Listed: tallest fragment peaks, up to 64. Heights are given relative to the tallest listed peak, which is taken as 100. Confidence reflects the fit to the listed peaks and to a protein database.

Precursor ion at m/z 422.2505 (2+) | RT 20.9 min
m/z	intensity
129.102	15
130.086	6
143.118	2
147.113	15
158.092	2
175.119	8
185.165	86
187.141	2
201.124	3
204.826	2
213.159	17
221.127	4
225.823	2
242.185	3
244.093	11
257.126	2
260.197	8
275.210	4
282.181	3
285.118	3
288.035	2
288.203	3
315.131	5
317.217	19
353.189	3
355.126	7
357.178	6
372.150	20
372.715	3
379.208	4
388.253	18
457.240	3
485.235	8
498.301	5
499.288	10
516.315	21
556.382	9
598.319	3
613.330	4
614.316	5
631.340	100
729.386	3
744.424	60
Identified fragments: 129.102 [y1-H2O] | 130.086 [y1-NH3] | 147.113 [y1] | 185.165 [a2] | 213.159 [b2] | 242.185 [y2-H2O] | 244.093 [internal DQ] | 257.126 [internal QAG] | 260.197 [y2] | 315.131 [internal DQA] | 317.217 [y3] | 357.178 [internal LDQ] | 372.150 [internal DQAG] | 372.715 [y7²⁺] | 388.253 [y4] | 499.288 [y5-NH3] | 516.315 [y5] | 613.330 [y6-H2O] | 614.316 [y6-NH3] | 631.340 [y6] | 744.424 [y7]
Peptide matches:
* VLDQAGLK, probability 99%
Mods: none
Calculated mass: 842.4862 Da
Error: +0.3 ppm
Intensity explained: 84%
Residues whose order the peaks leave open: none

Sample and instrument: Digested with trypsin. Acquired on Q Exactive HF.